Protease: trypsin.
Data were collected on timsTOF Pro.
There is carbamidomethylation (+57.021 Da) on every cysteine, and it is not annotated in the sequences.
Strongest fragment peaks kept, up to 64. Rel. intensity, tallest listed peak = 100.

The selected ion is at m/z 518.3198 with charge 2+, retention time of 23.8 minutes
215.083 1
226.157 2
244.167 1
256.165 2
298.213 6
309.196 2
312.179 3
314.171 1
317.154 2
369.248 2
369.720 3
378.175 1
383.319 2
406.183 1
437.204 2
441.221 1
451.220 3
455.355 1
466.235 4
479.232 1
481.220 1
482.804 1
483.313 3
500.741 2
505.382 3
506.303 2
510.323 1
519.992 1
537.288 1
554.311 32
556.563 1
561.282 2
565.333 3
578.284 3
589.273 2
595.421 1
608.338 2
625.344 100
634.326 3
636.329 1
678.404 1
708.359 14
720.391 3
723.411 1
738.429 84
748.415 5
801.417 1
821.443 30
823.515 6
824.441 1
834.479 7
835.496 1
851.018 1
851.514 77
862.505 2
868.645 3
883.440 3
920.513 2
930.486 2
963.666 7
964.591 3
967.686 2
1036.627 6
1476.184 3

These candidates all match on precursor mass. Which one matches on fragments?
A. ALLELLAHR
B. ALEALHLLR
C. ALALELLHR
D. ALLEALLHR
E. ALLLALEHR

Chosen: E (ALLLALEHR).

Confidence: secure, 99%
Labelled peaks: 298.213 b3, 312.179 y2, 314.171 internal ALE, 369.720 y6²⁺, 441.221 y3, 482.804 y8²⁺, 537.288 y4-NH3, 554.311 y4, 595.421 b6, 625.344 y5, 738.429 y6, 834.479 y7-NH3, 851.514 y7, 964.591 y8